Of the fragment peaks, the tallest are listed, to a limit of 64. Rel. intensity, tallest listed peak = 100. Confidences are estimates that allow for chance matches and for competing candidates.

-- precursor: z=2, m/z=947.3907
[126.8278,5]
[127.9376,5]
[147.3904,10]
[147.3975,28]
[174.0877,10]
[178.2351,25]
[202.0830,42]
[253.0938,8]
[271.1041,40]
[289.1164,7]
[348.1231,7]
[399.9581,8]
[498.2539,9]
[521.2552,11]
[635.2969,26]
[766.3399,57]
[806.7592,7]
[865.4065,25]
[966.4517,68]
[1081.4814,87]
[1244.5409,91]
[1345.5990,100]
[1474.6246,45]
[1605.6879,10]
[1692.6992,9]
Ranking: {"NSSMETYDTVMNTNMR": "99%"}
Chemical formula: C74H120N22O30S3
Theoretical neutral mass: 1892.7703 Da
Precursor mass error: -1.8 ppm
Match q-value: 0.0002
Protein: Uncharacterized protein LOC113499470 (LOC113499470, A0A7E5W5L5)
Precursor neutral mass: 1892.767 Da
Fragment matches: {"1345.5990": "y(11)", "1244.5409": "y(10)", "1081.4814": "y(9)", "966.4517": "y(8)", "766.3399": "y(6)", "1474.6246": "y(12)", "202.0830": "b(2)", "271.1041": "b(3)-H2O", "635.2969": "y(5)", "865.4065": "y(7)", "521.2552": "y(4)", "174.0877": "a(2)", "1605.6879": "y(13)", "1692.6992": "y(14)", "348.1231": "internal SME", "289.1164": "b(3)"}

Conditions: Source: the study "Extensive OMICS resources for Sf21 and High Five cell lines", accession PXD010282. The study covers Spodoptera frugiperda and Trichoplusia ni. Sample conditions: strain: High Five; material: cells; extract: tryptic peptides, high pH reversed-phase prefractionated; method: MaxQuant Andromeda peak list, HCD FTMS. Proteins were digested with trypsin. Peaks come from MaxQuant's processed lists, in which most multiply charged fragments are given as 1+.